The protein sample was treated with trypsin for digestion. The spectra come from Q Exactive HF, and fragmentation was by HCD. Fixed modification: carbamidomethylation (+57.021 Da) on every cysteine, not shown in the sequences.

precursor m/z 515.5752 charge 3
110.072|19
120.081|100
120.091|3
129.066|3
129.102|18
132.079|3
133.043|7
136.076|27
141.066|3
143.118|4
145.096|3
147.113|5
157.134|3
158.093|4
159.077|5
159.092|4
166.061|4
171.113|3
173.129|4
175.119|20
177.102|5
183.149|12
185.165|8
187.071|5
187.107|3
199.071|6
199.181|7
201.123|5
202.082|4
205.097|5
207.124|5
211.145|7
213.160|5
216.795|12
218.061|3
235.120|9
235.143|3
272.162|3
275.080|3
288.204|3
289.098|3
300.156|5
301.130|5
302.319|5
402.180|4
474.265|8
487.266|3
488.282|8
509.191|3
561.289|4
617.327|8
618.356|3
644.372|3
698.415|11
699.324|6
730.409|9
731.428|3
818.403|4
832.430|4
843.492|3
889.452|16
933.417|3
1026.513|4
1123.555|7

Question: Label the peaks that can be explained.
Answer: 110.072 immonium H | 120.081 immonium F | 133.043 immonium C(cam) | 143.118 int(GL-CO) | 158.093 y1-NH3+ | 171.113 int(GL) | 175.119 y1+ | 177.102 a2+ | 205.097 b2+ | 207.124 int(PH-CO) | 218.061 int(GC) | 235.120 int(PH) | 275.080 int(GGC) | 300.156 int(GLE) | 474.265 y4+ | 644.372 y6+ | 699.324 y14++ | 832.430 y8+ | 889.452 y9+ | 1026.513 y10+ | 1123.555 y11+

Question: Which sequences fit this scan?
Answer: FGGCPHGGMGLGLER (confidence 99%)

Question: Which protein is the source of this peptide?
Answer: asparagine--tRNA ligase (QR46_4228, A0A132NP42), residues 508 to 522.

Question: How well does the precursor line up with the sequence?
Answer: With a calculated m/z of 515.5747, the error comes to +0.9 ppm.

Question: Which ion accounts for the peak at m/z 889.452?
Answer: The identity of the m/z 889.452 peak is y9+: the last 9 residues (GGMGLGLER), charge 1+.